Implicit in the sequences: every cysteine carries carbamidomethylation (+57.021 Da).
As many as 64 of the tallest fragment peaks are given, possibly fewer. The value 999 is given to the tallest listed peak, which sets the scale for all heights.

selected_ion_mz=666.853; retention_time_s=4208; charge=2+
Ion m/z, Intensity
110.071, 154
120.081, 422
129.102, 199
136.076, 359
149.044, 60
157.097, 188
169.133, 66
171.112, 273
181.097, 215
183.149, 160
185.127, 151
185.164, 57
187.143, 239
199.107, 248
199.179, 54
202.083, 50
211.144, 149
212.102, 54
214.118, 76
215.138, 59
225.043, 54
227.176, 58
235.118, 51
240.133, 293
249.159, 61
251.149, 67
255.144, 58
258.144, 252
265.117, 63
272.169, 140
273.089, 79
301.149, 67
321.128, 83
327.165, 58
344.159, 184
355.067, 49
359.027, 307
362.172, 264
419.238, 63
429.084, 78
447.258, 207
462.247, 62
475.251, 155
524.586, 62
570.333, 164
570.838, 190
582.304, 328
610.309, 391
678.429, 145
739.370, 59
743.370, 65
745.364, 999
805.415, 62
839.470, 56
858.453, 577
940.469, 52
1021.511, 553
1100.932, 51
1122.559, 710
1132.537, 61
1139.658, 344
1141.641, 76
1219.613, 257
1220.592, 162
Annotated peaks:
m/z 120.08: imm. F
m/z 136.08: imm. Y
m/z 171.11: internal-PT-CO
m/z 181.10: internal-PT-H2O
m/z 183.15: a2
m/z 199.11: internal-PT
m/z 211.14: b2
m/z 255.14: y2-NH3
m/z 265.12: internal-TY
m/z 272.17: y2
m/z 344.16: internal-PTY-H2O
m/z 362.17: internal-PTY
m/z 419.24: y3
m/z 447.26: a4
m/z 475.25: b4
m/z 570.33: b5-H2O
m/z 582.30: y4
m/z 610.31: y9^2
m/z 745.36: y5
m/z 858.45: y6
m/z 1021.51: y7
m/z 1122.56: y8
m/z 1219.61: y9
Ranked matches: {"IPTYIYYFPR": "99%"}
PTMs: none; Formula: C68H93N13O15; Matched intensity: 61%; Backbone bonds with an ion: 8 of 9; Source protein: Chromodomain-helicase-DNA-binding protein 1-like (CHD1L, Q86WJ1); Organism: Homo sapiens

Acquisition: The sample was taken from Homo sapiens. Sample conditions: extract: diGly (K-epsilon-GG) ubiquitin remnant enrichment; method: triplex SILAC (light/medium/heavy), basic reversed-phase fractionation, Q Exactive; silac mix: light lenalidomide 1 uM, medium lenalidomide 0.1 uM, heavy DMSO; fraction: 5. MS2 fragmentation method: HCD.